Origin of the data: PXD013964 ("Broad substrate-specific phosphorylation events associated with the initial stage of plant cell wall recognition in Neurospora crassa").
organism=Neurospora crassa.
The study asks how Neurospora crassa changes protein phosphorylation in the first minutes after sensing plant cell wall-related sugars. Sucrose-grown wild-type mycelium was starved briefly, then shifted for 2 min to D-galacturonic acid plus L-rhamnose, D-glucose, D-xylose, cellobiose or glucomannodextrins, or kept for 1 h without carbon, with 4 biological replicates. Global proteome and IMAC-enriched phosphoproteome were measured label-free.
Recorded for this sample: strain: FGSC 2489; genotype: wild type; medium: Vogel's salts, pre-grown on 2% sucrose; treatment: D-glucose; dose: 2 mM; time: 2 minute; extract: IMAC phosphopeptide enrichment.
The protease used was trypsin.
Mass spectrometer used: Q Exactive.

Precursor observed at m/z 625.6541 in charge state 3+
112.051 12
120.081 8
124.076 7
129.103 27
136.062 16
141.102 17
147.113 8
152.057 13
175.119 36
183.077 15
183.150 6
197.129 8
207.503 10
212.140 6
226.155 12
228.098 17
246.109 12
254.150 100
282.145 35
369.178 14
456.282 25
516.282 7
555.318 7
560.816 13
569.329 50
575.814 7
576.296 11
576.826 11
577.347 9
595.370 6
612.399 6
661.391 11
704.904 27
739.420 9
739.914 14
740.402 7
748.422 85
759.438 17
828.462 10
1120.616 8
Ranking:
1) (ac)-AS(ph)VSSALPEGNKPALRR | fairly high, 95%
Mods: acetylation on the N-terminus and phosphorylation on S2
Calculated monoisotopic mass: 1873.9411 Da
Precursor error: -0.3 ppm
Bonds covered: 7 of 16
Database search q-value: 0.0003
Organism: Neurospora crassa
Neutral mass: 1873.940 Da
Residues whose order the peaks leave open: A1-V3, A6-L7, P8-E9, G10-K12, P13-R16
Annotated peaks: 175.119 -> y1 +R, 612.399 -> y5, 456.282 -> y8++ +GNK, 569.329 -> y10++ +PE, 661.391 -> y12++ +AL, 704.904 -> y13++ +S, 748.422 -> y14++ +S, 595.370 -> y5-NH3, 1120.616 -> y10-NH3, 560.816 -> y10-NH3++, 739.420 -> y14-H2O++, 739.914 -> y14-NH3++, 183.077 -> b2-H3PO4, 282.145 -> b3-H3PO4, 369.178 -> b4-H3PO4, 226.155 -> internal KP, 228.098 -> internal SSA-H2O, 246.109 -> internal SSA